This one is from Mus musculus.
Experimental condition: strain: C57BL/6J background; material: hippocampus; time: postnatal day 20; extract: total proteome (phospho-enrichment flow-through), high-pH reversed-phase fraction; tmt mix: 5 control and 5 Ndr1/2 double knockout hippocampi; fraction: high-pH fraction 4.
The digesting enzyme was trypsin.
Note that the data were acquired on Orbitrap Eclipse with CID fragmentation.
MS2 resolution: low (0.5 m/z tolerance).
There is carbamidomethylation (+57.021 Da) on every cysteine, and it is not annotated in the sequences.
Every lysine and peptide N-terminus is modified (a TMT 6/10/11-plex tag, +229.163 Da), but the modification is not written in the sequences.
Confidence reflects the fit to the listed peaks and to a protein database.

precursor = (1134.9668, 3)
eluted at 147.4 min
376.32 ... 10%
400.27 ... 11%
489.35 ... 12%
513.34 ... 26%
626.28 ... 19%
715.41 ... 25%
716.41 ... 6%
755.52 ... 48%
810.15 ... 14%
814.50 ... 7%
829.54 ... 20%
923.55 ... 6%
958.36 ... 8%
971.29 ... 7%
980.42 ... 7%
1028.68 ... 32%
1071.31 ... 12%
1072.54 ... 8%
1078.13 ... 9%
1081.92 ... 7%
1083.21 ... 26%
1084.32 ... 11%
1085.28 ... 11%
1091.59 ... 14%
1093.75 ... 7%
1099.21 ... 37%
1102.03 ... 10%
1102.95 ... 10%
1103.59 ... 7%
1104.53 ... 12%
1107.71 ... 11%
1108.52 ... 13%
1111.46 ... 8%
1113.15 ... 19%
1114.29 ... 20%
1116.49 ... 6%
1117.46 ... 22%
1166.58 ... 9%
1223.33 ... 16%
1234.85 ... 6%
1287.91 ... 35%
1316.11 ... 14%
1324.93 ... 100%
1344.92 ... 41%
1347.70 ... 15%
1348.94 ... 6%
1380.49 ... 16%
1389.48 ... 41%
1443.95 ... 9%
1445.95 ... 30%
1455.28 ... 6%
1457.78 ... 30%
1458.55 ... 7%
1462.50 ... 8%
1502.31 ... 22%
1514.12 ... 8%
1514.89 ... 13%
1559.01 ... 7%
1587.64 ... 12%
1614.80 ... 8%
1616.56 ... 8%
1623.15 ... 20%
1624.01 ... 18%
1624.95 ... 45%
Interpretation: GLLIEPAANSYLLAERDLYLENPEIK, probability 99%
Monoisotopic mass: 3401.8852 Da
Matched intensity: 59%
From protein: Protein-glutamine gamma-glutamyltransferase 2 (Tgm2, P21981)
Taxon: Mus musculus
Measured neutral mass: 3401.879 Da
Stretches of unproven order: P6-A7, A8-N9, Y11-E15, P23-E24
Peaks accounted for: 376.32 -> y1 | 400.27 -> b2 | 489.35 -> y2 | 513.34 -> b3 | 626.28 -> b4 | 715.41 -> y4 | 716.41 -> y4 M+1 | 755.52 -> b5 | 810.15 -> y11++ | 829.54 -> y5 | 923.55 -> b7 | 958.36 -> y6 | 971.29 -> b16++ | 1028.68 -> b17++ | 1091.59 -> b9-NH3 | 1104.53 -> y16++ | 1108.52 -> b9 | 1166.58 -> b19++ | 1223.33 -> b20++ | 1234.85 -> y8 | 1287.91 -> b21++ | 1324.93 -> y21++ | 1344.92 -> b22++ | 1347.70 -> y9 | 1389.48 -> y22++ | 1445.95 -> y23++ | 1457.78 -> b24++ | 1502.31 -> y24++ | 1514.12 -> b25++ | 1559.01 -> y25++